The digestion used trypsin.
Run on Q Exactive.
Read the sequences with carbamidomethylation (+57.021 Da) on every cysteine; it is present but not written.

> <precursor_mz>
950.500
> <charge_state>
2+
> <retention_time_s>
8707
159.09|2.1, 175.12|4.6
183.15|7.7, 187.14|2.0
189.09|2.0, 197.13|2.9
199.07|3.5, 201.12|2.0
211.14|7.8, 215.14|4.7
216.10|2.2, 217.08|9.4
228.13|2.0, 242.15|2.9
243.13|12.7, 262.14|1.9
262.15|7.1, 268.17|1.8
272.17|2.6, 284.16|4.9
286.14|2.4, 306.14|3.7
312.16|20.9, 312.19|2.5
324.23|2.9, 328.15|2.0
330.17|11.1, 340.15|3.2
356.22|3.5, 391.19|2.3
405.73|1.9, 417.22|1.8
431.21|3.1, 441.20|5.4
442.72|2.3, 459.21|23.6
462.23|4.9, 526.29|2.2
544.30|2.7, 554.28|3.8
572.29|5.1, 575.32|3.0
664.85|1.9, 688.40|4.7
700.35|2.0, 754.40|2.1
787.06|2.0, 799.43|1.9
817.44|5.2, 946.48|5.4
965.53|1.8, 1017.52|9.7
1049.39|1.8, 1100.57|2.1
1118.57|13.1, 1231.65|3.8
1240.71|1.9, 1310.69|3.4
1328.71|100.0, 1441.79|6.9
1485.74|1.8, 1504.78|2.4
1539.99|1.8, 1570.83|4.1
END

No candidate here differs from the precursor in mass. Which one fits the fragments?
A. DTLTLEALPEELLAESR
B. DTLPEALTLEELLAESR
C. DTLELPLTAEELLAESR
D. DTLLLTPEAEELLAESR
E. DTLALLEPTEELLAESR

It's C: DTLELPLTAEELLAESR. Number of matched b and y ions: 13 for A, 11 for B, 19 for C, 12 for D and 11 for E.

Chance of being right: 0.99
Fragment matches:
  175.12 y1 +R
  262.15 y2 +S
  391.19 y3 +E
  462.23 y4 +A
  575.32 y5 +L
  688.40 y6 +L
  817.44 y7 +E
  946.48 y8 +E
  1017.52 y9 +A
  1118.57 y10 +T
  1231.65 y11 +L
  1328.71 y12 +P
  664.85 y12++
  1441.79 y13 +L
  1570.83 y14 +E
  217.08 b2 +DT
  330.17 b3 +L
  459.21 b4 +E
  572.29 b5 +L
  799.43 y7-H2O
  1310.69 y12-H2O
  199.07 b2-H2O
  312.16 b3-H2O
  441.20 b4-H2O
  554.28 b5-H2O
  189.09 a2
  431.21 a4
  544.30 a5
  183.15 internal-LP-CO
  187.14 internal-TL-CO
  197.13 internal-TL-H2O
  211.14 internal-LP
  215.14 internal-TL
  243.13 internal-LE
  312.19 internal-PLT
  324.23 internal-LPL
  356.22 internal-LEL